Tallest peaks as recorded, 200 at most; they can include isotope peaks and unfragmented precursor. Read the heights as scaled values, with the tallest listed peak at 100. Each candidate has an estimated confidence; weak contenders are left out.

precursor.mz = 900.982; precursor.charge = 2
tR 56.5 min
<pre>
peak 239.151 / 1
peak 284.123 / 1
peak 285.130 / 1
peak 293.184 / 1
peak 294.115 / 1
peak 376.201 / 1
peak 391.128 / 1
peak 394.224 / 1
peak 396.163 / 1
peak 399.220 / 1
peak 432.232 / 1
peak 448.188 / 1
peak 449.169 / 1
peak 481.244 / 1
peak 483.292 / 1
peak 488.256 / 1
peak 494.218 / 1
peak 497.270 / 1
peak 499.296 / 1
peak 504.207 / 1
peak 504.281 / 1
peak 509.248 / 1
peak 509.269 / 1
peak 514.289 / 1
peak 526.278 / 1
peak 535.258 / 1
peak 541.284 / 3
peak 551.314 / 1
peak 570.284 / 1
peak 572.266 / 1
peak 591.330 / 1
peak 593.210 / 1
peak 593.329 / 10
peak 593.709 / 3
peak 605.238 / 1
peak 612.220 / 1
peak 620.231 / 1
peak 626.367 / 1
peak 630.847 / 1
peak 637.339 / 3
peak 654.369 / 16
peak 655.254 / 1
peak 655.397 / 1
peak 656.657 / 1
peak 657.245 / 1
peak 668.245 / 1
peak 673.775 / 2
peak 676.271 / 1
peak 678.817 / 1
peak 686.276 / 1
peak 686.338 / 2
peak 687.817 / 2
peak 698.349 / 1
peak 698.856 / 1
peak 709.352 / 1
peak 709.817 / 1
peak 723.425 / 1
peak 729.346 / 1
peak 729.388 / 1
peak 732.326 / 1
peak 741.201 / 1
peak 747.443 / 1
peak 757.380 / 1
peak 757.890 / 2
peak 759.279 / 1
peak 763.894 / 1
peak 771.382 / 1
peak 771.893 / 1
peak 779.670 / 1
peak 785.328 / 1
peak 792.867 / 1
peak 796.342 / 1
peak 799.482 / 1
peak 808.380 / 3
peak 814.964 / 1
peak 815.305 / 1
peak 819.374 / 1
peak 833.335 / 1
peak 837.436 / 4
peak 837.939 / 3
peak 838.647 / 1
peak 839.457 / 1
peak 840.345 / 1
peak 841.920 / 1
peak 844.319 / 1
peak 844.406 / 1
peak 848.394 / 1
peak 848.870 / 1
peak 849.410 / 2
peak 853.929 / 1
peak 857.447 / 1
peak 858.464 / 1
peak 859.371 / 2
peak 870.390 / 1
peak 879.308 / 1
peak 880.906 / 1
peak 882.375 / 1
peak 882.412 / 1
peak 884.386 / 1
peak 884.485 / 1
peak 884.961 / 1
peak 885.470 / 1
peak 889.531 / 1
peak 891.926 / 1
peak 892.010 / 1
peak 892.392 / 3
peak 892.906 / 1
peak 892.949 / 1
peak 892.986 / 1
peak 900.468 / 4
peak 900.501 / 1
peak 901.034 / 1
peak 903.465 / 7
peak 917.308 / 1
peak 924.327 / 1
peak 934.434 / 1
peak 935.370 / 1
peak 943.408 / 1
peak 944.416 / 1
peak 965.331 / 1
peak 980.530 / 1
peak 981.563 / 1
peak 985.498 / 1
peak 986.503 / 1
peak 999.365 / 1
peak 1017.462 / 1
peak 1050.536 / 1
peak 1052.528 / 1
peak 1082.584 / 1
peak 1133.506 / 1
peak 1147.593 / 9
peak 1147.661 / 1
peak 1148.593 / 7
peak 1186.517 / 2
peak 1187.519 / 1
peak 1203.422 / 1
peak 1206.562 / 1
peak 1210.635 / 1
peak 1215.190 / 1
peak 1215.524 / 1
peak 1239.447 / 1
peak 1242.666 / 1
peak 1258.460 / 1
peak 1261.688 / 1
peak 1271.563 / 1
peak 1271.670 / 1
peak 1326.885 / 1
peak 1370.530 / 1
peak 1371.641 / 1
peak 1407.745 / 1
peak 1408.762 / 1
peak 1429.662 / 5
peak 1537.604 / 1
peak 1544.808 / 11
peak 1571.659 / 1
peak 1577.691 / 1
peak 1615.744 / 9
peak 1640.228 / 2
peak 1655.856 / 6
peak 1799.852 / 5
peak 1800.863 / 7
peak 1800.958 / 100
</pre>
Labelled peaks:
parent 1800.958
b5 654.369
y14 1544.808
y5 593.329
y11 1147.593
y11 iso1 1148.593
y15-NH3 1655.856
b5-NH3 637.339
b4 541.284
b3 394.224
y9-H2O(2+) 488.256
b3-H2O 376.201
b2-H2O 239.151
y13 1407.745
y12(2+) 630.847
y10 1050.536
y14-H2O(2+) 763.894
b9 980.530
b14(2+) 771.382
y9(2+) 497.270
int(QHFL) 526.278
y12-H2O 1242.666
Best hit: KQHFLPGATLDGEFIK (prob. 90%)
Modified residues: none | Formula: C84H129N21O23 | Calculated monoisotopic mass: 1799.9570 Da | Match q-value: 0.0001 | Neutral mass: 1799.949 Da | Residues whose order the peaks leave open: K1-Q2, A8-T9, L10-D11, G12-F14, I15-K16

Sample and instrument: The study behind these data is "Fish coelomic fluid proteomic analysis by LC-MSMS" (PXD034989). For digestion, trypsin was used. The peptides were measured on timsTOF Pro.